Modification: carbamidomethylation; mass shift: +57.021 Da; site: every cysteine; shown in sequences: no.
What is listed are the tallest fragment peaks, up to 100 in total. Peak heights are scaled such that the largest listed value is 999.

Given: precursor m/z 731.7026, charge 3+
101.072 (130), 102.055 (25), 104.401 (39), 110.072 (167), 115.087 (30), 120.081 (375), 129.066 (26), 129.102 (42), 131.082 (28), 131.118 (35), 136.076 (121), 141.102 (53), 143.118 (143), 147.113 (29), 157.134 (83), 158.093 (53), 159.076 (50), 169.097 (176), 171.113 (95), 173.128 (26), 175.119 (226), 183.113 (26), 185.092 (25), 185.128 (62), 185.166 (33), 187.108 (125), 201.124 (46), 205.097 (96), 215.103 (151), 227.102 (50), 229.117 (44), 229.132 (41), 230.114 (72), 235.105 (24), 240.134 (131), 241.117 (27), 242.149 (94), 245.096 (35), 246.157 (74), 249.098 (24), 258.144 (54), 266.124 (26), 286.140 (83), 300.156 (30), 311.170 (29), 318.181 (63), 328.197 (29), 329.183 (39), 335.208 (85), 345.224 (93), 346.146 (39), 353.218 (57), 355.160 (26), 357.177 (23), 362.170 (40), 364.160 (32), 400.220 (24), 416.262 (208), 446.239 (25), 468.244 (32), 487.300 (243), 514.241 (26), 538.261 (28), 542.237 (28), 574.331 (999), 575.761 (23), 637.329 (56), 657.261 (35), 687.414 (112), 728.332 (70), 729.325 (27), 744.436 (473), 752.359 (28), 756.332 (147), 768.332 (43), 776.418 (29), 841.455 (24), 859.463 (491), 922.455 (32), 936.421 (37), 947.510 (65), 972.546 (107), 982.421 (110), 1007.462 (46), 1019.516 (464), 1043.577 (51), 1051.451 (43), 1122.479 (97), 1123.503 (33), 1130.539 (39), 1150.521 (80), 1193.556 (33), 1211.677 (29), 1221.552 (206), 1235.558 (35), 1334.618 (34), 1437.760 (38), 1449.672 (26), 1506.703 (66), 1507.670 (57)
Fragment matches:
m/z 175.119: y1 +R
m/z 246.157: y2 +A
m/z 345.224: y3 +V
m/z 416.262: y4 +A
m/z 487.300: y5 +A
m/z 574.331: y6 +S
m/z 687.414: y7 +I
m/z 744.436: y8 +G
m/z 859.463: y9 +D
m/z 972.546: y10 +L
m/z 1043.577: y11 +A
m/z 1211.677: y13 +PA
m/z 1437.760: y15 +PE
m/z 215.103: b2 +VD
m/z 362.170: b3 +F
m/z 756.332: b6 +EQH
m/z 982.421: b8 +PE
m/z 1150.521: b10 +PA
m/z 575.761: b10(2+)
m/z 1221.552: b11 +A
m/z 1449.672: b13 +LD
m/z 1506.703: b14 +G
m/z 158.093: y1-NH3
m/z 229.132: y2-NH3
m/z 328.197: y3-NH3
m/z 335.208: y7-H2O(2+)
m/z 841.455: y9-H2O
m/z 187.108: a2
m/z 728.332: a6
m/z 1193.556: a11
m/z 131.082: internal SA-CO
m/z 141.102: internal PA-CO
m/z 143.118: internal GI-CO
m/z 157.134: internal AL-CO
m/z 159.076: internal SA
m/z 169.097: internal PA
m/z 171.113: internal GI
m/z 173.128: internal IS-CO
m/z 183.113: internal IS-H2O
m/z 185.128: internal AL
m/z 201.124: internal IS
m/z 227.102: internal PE
m/z 229.117: internal LD
m/z 230.114: internal SAA
m/z 240.134: internal PAA
m/z 242.149: internal AAV
m/z 258.144: internal GIS
m/z 266.124: internal QH
m/z 286.140: internal LDG
m/z 300.156: internal ALD
m/z 329.183: internal GISA
m/z 353.218: internal PAAL
m/z 357.177: internal ALDG
m/z 364.160: internal HPE
m/z 468.244: internal PAALD
m/z 542.237: internal FEQH
m/z 101.072: imm Q
m/z 102.055: imm E
m/z 110.072: imm H
m/z 120.081: imm F
Best candidate: VDFEQHPEPAALDGISAAVAR
ID confidence: near certain
Modified residues: none
Monoisotopic mass: 2192.0862 Da
Precursor error: -0.1 ppm
Matched intensity: 77%
Bonds covered: 15 of 20
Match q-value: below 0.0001
Organism: Bordetella bronchiseptica
Measured neutral mass: 2192.086 Da

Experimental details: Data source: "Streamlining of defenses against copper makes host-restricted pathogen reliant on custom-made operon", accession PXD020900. The sample originates from Bordetella bronchiseptica. Sample details: material: cells; medium: Stainer-Scholte medium. The protease here was trypsin. Instrument: Q Exactive.